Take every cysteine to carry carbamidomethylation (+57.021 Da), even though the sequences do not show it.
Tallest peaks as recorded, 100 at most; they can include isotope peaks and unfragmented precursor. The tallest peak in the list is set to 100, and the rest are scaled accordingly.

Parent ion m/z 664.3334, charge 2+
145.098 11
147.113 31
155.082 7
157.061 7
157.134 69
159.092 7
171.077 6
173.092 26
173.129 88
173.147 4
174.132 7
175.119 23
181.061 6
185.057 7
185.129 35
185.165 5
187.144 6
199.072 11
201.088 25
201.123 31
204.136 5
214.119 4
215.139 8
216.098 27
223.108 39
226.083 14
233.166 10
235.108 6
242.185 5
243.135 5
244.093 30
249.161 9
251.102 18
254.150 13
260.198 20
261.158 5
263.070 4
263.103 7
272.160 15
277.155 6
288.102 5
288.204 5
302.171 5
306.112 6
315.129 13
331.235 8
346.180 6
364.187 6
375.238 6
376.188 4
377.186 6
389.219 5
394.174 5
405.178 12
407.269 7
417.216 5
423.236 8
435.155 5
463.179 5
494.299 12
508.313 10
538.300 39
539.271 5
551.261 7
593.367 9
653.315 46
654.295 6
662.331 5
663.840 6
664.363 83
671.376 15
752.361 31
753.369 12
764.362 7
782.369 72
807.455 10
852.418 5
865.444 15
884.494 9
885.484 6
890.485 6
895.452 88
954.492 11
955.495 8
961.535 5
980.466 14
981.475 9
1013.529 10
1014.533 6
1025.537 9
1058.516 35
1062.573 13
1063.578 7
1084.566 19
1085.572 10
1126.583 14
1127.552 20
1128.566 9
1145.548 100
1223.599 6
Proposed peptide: NEAENVYTFLK [confident]
Monoisotopic mass: 1326.6456 Da; Explained intensity: 14%; Bond coverage: 8 of 10; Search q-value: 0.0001; Measured neutral mass: 1326.652 Da
Fragment matches: 147.113 y1 | 244.093 b2 | 216.098 a2 | 260.198 y2 | 1084.566 y9 | 671.376 y5 | 226.083 b2-H2O | 315.129 b3 | 508.313 y4 | 1085.572 y9 isotope | 1013.529 y8 | 884.494 y7 | 407.269 y3 | 1014.533 y8 isotope | 242.185 y2-H2O
Further peaks fit a co-eluting peptide: TVTAM[Oxidation]DVVYALK [z=2] - 201.123 b2 | 302.171 b3 | 331.235 y3 | 494.299 y4 | 593.367 y5 | 954.492 y8 | 1025.537 y9 | 1126.583 y10

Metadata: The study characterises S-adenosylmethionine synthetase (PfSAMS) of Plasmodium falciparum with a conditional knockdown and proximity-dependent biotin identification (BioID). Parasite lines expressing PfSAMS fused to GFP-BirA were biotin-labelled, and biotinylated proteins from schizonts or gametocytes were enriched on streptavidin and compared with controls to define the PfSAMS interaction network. The sample: organism: Plasmodium falciparum; strain: NF54; extract: streptavidin pull-down of biotinylated proteins; method: nanoLC-MS/MS Orbitrap Exploris 480 DDA positive mode. Cleavage enzyme: trypsin. These are HCD spectra.